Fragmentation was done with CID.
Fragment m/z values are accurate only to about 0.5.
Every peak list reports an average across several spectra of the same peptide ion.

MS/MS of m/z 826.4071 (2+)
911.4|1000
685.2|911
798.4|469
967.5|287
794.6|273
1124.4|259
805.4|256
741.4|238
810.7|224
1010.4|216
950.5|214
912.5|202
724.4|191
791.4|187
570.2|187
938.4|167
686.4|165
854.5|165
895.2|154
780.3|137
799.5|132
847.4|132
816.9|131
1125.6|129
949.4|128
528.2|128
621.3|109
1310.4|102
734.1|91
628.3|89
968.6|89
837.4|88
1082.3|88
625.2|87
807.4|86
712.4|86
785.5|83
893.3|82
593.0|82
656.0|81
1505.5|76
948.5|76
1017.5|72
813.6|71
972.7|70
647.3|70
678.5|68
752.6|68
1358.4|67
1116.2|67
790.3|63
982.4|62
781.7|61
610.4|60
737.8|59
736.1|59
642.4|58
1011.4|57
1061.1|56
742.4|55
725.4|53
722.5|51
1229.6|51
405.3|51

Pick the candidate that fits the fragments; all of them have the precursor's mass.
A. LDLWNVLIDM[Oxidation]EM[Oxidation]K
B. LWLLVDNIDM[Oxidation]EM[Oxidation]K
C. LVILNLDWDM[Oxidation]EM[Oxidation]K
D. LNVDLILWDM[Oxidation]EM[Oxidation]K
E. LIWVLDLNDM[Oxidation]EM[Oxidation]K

(A)

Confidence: 99%
Identified fragments: 570.2: y4 | 685.2: y5 | 798.4: y6 | 911.4: y7 | 1010.4: y8 | 1124.4: y9 | 656.0: y10(2+) | 712.4: y11(2+) | 528.2: b4 | 642.4: b5 | 741.4: b6 | 854.5: b7 | 967.5: b8 | 1229.6: b10 | 405.3: y3-18 | 780.3: y6-18 | 625.2: b5-17 | 724.4: b6-17 | 837.4: b7-17 | 950.5: b8-17 | 725.4: b6-17 iso1 | 742.4: b6 iso1 | 799.5: y6 iso1 | 912.5: y7 iso1 | 968.6: b8 iso1 | 1011.4: y8 iso1 | 1125.6: y9 iso1